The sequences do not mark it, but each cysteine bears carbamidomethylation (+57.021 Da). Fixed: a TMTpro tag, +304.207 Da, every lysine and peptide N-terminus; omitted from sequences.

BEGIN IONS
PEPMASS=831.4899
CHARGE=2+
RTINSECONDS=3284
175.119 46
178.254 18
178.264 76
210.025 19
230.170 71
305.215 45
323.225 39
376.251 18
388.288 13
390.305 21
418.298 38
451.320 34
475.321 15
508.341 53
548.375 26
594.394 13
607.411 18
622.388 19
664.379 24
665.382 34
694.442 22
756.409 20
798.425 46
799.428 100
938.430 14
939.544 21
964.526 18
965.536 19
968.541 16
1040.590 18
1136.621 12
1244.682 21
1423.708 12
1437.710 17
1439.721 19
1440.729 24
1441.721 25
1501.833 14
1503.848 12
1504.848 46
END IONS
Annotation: 451.320 y1 +K, 508.341 y2 +G, 607.411 y3 +V, 694.442 y4 +S, 939.544 y7 +GST, 1040.590 y8 +T, 1244.682 y10 +GF, 418.298 b1 +L, 475.321 b2 +G, 622.388 b3 +F, 968.541 b7, 1136.621 b9-H2O, 390.305 a1, 594.394 a3, 305.215 intact tag
Assignment: LGFTGSTSVGK - high
Modified residues: only the fixed ones | Molecular formula: C62[13C]14H126N14[15N]4O22 | Calculated mass: 1660.9645 Da | Error: +0.4 ppm | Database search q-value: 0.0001 | Species: Mus musculus | Precursor neutral mass: 1660.965 Da | Order not fixed by the main ion series: G5-T7

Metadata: Source species: Mus musculus. Recorded for this sample: material: heart. Digested with trypsin. Instrument and fragmentation method: Orbitrap Fusion Lumos, HCD.